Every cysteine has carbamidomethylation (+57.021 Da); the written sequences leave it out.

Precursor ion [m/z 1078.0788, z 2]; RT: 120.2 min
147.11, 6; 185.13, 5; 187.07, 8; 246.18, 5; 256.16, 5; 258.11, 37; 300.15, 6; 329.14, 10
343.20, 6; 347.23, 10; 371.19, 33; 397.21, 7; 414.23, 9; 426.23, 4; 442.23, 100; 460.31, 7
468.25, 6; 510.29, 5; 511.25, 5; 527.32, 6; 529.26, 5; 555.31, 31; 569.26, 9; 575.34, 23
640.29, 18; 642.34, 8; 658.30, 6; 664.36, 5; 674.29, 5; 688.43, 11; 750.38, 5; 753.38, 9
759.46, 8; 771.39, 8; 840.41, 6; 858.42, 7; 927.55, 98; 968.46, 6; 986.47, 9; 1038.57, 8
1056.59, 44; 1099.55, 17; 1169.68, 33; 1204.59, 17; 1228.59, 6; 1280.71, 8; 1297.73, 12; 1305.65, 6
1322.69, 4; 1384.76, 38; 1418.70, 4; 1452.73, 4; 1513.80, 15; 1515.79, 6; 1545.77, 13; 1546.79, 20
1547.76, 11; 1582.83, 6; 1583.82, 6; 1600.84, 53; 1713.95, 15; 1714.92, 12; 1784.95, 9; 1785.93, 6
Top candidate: DAALAISESQLEPAAIDLTVK (firm)
Share of listed intensity explained: 78%
Bonds covered: 18 of 20
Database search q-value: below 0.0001
Precursor neutral mass: 2154.143 Da
Order not fixed by the main ion series: D1-A2, P13-A14
What each peak is:
147.11 → y1
185.13 → AL internal
187.07 → b2
246.18 → y2
256.16 → AAL internal
258.11 → b3
300.15 → AID internal
343.20 → a4
347.23 → y3
371.19 → b4
414.23 → a5
442.23 → b5
460.31 → y4
468.25 → QLEP internal
527.32 → a6
555.31 → b6
575.34 → y5
642.34 → b7
688.43 → y6
753.38 → b8-H2O
759.46 → y7
771.39 → b8
840.41 → b9-H2O
858.42 → b9
927.55 → y9
968.46 → b10-H2O
986.47 → b10
1038.57 → y10-H2O
1056.59 → y10
1099.55 → b11
1169.68 → y11
1228.59 → b12
1280.71 → y12-NH3
1297.73 → y12
1384.76 → y13
1513.80 → y14
1582.83 → y15-H2O
1583.82 → y15-NH3
1600.84 → y15
1784.95 → y17

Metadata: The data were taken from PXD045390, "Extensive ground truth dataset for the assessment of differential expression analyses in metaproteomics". The enzyme used for digestion was trypsin. Instrument: Orbitrap Exploris 480; fragmentation: HCD.